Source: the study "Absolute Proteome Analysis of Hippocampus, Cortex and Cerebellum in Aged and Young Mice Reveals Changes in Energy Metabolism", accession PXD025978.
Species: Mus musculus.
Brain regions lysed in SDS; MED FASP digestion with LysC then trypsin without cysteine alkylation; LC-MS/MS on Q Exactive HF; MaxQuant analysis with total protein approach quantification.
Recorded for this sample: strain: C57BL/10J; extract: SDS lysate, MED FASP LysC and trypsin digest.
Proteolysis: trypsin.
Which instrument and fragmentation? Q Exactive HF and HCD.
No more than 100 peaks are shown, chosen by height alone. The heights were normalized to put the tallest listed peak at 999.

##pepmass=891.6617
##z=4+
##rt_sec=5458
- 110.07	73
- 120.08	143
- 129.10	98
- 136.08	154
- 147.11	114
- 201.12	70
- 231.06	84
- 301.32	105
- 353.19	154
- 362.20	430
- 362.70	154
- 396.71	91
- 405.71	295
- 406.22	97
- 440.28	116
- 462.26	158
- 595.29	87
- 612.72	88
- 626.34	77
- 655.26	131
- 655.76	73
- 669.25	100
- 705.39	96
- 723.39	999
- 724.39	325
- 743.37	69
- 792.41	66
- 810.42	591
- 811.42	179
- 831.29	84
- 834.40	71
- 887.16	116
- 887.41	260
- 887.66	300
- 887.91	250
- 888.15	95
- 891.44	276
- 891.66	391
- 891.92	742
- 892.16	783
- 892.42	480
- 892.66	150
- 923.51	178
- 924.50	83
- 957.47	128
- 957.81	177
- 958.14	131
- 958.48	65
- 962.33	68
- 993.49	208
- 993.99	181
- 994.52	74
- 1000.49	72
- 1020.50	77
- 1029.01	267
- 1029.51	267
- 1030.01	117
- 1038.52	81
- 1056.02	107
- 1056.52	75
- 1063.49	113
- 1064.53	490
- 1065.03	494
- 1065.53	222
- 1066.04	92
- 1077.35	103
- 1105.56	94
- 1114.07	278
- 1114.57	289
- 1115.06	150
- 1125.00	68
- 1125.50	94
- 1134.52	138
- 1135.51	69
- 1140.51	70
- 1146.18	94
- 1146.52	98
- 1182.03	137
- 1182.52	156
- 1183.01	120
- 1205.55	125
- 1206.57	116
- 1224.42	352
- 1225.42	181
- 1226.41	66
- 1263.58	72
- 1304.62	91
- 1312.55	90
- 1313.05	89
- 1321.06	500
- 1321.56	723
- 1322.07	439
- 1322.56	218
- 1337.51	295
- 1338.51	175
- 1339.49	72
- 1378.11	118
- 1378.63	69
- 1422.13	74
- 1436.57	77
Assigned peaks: 147.11 is y1, 440.28 is y3, 626.34 is y5, 723.39 is y6, 362.20 is y6^2, 810.42 is y7, 405.71 is y7^2, 923.51 is y8, 462.26 is y8^2, 1038.52 is y9, 993.49 is y17^2, 1029.01 is y18^2, 1064.53 is y19^2, 1114.07 is y20^2, 957.47 is y25^3, 231.06 is b2, 831.29 is b7, 962.33 is b8, 1077.35 is b9, 1224.42 is b10, 612.72 is b10^2, 1337.51 is b11, 669.25 is b11^2, 1436.57 is b12, 1125.00 is b20^2, 1182.03 is b21^2, 1321.06 is b23^2, 129.10 is y1-H2O, 353.19 is y6-H2O^2, 792.41 is y7-H2O, 396.71 is y7-H2O^2, 1020.50 is y18-NH3^2, 1056.02 is y19-NH3^2, 1105.56 is y20-NH3^2, 1312.55 is b23-NH3^2, 887.16 is precursor-H2O^4, 887.41 is precursor-NH3^4, 891.66 is precursor^4, 201.12 is internal IS, 110.07 is immonium H, 120.08 is immonium F, 136.08 is immonium Y, 362.70 is y6^2 13C, 406.22 is y7^2 13C, 724.39 is y6 13C, 811.42 is y7 13C, 887.66 is precursor-NH3^4 13C, 887.91 is precursor-NH3^4 13C2, 888.15 is precursor-NH3^4 13C3, 891.92 is precursor^4 13C, 892.16 is precursor^4 13C2, 957.81 is y25^3 13C, 958.14 is y25^3 13C2, 958.48 is y25^3 13C3, 993.99 is y17^2 13C, 1029.51 is y18^2 13C, 1030.01 is y18^2 13C2, 1056.52 is y19-NH3^2 13C, 1065.03 is y19^2 13C, 1065.53 is y19^2 13C2, 1066.04 is y19^2 13C3, 1114.57 is y20^2 13C, 1115.06 is y20^2 13C2, 1125.50 is b20^2 13C, 1182.52 is b21^2 13C, 1183.01 is b21^2 13C2, 1225.42 is b10 13C, 1313.05 is b23-NH3^2 13C, 1321.56 is b23^2 13C, 1322.07 is b23^2 13C2, 1322.56 is b23^2 13C3, 1338.51 is b11 13C
First choice: DDDSNFHMDFIVAASNLRAENYDISPADRHK
Estimated confidence: confident
Alternatives: -
Modified residues: none
Monoisotopic mass: 3562.6172 Da
Intensity explained: 83%
Bonds covered: 19 of 30
From protein: Ubiquitin-like modifier-activating enzyme 1 (Uba1, Q02053)
Neutral mass: 3562.618 Da
Order not shown by the fragments: D3-F6, S15-E20, A27-D28, R29-H30